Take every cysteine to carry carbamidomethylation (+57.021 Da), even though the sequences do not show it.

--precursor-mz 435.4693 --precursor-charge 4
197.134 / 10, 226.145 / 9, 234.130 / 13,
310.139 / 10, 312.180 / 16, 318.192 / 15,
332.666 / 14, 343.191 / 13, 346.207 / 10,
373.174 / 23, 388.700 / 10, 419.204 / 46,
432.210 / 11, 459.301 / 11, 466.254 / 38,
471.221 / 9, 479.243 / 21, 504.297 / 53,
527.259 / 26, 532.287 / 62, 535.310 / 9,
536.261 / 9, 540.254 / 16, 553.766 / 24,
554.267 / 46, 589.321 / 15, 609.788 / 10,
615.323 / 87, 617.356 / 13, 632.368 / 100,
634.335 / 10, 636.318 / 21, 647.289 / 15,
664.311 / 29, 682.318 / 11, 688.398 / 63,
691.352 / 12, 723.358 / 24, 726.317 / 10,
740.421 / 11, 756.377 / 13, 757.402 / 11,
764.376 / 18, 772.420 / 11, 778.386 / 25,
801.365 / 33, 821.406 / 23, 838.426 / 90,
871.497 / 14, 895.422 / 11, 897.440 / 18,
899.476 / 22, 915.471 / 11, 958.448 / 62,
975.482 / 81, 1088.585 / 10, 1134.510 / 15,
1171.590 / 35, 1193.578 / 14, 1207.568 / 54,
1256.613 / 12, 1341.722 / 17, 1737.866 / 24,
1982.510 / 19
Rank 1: [Gln->pyro-Glu]-QLHGLTMHSERPGHR - 0.99
Molecular formula: C73H115N27O21S
Monoisotopic mass: 1737.8482 Da
Mass error: -0.0 ppm
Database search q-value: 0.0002
Order not shown by the fragments: Q1-G4, S9-E10, P12-G13, H14-R15
Fragment ions: y2 = 312.18; b10^3 = 373.17; b4 = 419.20; y4 = 466.25; y8-H2O^2 = 479.24; b5 = 532.29; y9^2 = 553.77; b6-H2O = 615.32; b7 = 764.38; y7-NH3 = 821.41; y7 = 838.43; y8-NH3 = 958.45; y8 = 975.48; y10 = 1207.57

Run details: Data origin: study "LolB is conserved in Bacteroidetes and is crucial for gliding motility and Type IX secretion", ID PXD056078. Species: Flavobacterium johnsoniae. Digestion of the proteins employed trypsin. Which instrument? timsTOF Pro.